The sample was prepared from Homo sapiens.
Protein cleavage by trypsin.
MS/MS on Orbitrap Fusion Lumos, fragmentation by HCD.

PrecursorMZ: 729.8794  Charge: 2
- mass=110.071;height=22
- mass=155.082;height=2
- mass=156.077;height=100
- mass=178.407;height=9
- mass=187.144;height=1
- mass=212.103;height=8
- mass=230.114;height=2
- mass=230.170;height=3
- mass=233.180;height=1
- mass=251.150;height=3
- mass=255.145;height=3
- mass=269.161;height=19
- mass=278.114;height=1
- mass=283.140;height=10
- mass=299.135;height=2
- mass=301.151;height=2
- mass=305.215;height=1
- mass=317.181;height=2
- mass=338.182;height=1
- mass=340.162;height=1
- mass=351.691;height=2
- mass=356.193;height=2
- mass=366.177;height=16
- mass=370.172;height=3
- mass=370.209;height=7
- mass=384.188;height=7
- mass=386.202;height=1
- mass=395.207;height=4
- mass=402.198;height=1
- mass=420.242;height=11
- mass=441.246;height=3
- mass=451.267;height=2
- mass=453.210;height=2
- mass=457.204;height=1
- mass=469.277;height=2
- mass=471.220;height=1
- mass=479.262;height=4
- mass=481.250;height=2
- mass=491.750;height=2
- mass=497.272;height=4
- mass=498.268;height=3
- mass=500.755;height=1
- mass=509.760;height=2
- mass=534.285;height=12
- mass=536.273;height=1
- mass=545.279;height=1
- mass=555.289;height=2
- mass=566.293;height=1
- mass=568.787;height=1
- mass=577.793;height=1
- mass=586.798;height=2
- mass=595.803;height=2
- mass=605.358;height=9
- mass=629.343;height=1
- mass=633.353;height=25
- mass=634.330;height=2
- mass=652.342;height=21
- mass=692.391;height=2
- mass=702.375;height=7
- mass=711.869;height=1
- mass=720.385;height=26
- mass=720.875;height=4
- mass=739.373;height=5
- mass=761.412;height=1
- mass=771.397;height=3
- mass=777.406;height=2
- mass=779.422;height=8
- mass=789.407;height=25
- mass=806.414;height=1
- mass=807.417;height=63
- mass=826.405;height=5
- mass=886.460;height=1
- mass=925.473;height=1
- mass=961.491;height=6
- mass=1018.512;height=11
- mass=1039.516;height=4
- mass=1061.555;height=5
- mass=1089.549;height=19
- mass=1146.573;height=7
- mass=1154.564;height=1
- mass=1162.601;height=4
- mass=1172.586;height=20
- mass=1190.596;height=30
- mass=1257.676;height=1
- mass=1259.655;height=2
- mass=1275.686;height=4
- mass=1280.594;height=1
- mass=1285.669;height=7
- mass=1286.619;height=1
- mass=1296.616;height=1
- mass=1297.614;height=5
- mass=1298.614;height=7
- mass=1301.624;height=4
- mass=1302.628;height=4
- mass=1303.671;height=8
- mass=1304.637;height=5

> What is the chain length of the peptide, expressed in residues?
12 residues in total.

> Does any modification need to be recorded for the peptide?
Yes, namely a TMTpro tag on the N-terminus.

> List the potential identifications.
[TMTpro]-DNVSSPGGATIH (confidence 99%)

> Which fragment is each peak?
y1 156.077, y2 269.161, y3 370.209, y4 441.246, y5 498.268, y6 555.289, y7 652.342, y8 739.373, y9 826.405, y10 925.473, y11 1039.516, b1 420.242, b2 534.285, b3 633.353, b4 720.385, b5 807.417, b7 961.491, b8 1018.512, b9 1089.549, b10 1190.596, b11 1303.671, y2-H2O 251.150, y7-H2O 634.330, b4-H2O 702.375, b5-H2O 789.407, b6-H2O 886.460, b10-H2O 1172.586, b11-H2O 1285.669, a3 605.358, a4 692.391, a5 779.422, a9 1061.555, a10 1162.601, a11 1275.686, precursor-H2O++ 720.875, internal-PG 155.082, internal-PGG 212.103, internal-GAT 230.114, internal-PGGA 283.140, internal-SPGG 299.135, internal-NVS 301.151, internal-PGGAT 384.188, internal-PGGATI 497.272, immonium H 110.071, tag ion 305.215

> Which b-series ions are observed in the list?
b1, b2, b3, b4, b5, b7, b8, b9, b10 and b11.

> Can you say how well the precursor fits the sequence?
Calculated m/z: 729.8790; error: +0.5 ppm.